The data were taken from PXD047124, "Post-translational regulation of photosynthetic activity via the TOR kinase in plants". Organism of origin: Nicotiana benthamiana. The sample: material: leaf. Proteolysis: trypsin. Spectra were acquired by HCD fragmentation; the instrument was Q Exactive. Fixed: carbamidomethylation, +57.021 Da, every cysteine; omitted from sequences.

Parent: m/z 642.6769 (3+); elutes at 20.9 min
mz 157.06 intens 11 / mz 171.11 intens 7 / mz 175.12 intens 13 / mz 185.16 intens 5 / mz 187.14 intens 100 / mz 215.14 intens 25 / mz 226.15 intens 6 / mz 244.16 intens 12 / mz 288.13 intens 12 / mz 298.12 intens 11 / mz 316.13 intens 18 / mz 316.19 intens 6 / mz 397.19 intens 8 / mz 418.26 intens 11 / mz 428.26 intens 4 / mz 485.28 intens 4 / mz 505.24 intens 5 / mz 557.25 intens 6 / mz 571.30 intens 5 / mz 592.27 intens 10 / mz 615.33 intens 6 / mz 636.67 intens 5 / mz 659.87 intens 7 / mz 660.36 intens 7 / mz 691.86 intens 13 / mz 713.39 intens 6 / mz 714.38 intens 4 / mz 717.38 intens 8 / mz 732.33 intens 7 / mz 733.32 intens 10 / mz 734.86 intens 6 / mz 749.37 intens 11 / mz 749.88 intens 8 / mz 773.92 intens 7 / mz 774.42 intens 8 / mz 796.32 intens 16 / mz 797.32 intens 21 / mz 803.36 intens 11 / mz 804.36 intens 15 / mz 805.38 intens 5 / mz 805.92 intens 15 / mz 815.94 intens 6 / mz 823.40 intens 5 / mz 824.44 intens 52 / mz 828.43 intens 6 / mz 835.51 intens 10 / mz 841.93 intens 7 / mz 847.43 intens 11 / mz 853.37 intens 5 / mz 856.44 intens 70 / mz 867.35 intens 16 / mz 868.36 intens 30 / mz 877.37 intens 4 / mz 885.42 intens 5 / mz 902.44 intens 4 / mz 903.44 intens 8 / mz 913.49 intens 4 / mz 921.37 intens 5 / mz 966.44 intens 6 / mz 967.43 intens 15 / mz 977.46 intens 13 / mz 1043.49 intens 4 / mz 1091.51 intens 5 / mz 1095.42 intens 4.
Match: TLTIDM(ox)RDEPGARPIPK
Match confidence: 90%
Formula: C82H140N24O27S | Calculated monoisotopic mass: 1925.0040 Da | Observed mass: 1925.009 Da
Fragment assignments:
* 187.14 = a2
* 215.14 = b2
* 226.15 = y2-H2O
* 244.16 = y2
* 316.19 = b3
* 418.26 = y8++
* 571.30 = y15+++
* 636.67 = p-H2O+++
* 659.87 = y12-CH4SO++
* 660.36 = y12-CH4SO++ 13C
* 691.86 = y12++
* 717.38 = y13-CH4SO++
* 749.37 = y13++
* 773.92 = y14-CH4SO++
* 774.42 = y14-CH4SO++ 13C
* 805.92 = y14++
* 824.44 = y15-CH4SO++
* 835.51 = y8
* 841.93 = b15++
* 847.43 = b7
* 856.44 = y15++
* 1091.51 = b9